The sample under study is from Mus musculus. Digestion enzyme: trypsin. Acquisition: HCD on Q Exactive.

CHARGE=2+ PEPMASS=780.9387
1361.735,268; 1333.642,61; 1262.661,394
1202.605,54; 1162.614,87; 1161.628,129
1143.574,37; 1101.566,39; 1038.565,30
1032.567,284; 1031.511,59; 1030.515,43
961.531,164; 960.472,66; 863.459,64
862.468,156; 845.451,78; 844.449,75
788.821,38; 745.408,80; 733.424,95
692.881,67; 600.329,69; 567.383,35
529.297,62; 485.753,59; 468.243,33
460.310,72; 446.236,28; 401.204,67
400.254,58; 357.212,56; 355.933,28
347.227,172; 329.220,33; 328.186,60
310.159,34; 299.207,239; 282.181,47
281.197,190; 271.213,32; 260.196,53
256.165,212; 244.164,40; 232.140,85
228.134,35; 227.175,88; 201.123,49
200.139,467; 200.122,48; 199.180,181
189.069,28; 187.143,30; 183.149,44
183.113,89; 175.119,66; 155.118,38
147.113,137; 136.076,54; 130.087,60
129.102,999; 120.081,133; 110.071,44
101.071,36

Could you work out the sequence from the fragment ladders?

The precursor ion (m/z 780.9387, charge 2+) has a neutral mass of 1559.863 Da.

Start at 19.018 (water plus a proton) and follow the y series from the C-terminus:
y1 147.113: +128.095 = K
y2 260.196: +113.083 = L/I
y3 347.227: +87.031 = S
y4 460.310: +113.083 = L/I
y6 733.424: +273.114 = a gap that fits C(+57.02) + L/I, or S + W (order open)
y7 862.468: +129.044 = E
y8 961.531: +99.063 = V
y9 1032.567: +71.036 = A
y10 1161.628: +129.061 = E
y11 1262.661: +101.033 = T
y12 1361.735: +99.074 = V
Going from the last y ion to the whole peptide (MH+): 199.14 = a gap that fits A + K (order open)

b ladder from the N-terminus, baseline proton = 1.007:
b2 200.139: +199.132 = a gap that fits A + K (order open)
b3 299.207: +99.068 = V
b4 400.254: +101.047 = T
b5 529.297: +129.043 = E
b6 600.329: +71.032 = A
b? 1101.566: +501.237 = unidentified residues

Reading, N- to C-terminus: [199.132 Da]VTEAVE[273.114 Da]LSLK (unresolved stretches are given as masses). Leu and Ile weigh the same, so both are written L.

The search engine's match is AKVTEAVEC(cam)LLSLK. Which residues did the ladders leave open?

AK accounts for the 199.132 gap (calc. 199.132).
C(cam)L accounts for the 273.114 gap (calc. 273.115).
Whole peptide: calculated 1559.859 Da, measured 1559.863.

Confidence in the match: 0.99
Peak labels:
147.113  y1
260.196  y2
347.227  y3
460.310  y4
733.424  y6
862.468  y7
961.531  y8
1032.567  y9
1161.628  y10
1262.661  y11
1361.735  y12
745.408  y13(2+)
200.139  b2
299.207  b3
400.254  b4
529.297  b5
600.329  b6
1101.566  b10
129.102  y1-18
130.087  y1-17
329.220  y3-18
844.449  y7-18
845.451  y7-17
183.113  b2-17
281.197  b3-18
282.181  b3-17
271.213  a3
199.180  internal-LL-28
201.123  internal-VT
227.175  internal-LL
401.204  internal-VTEA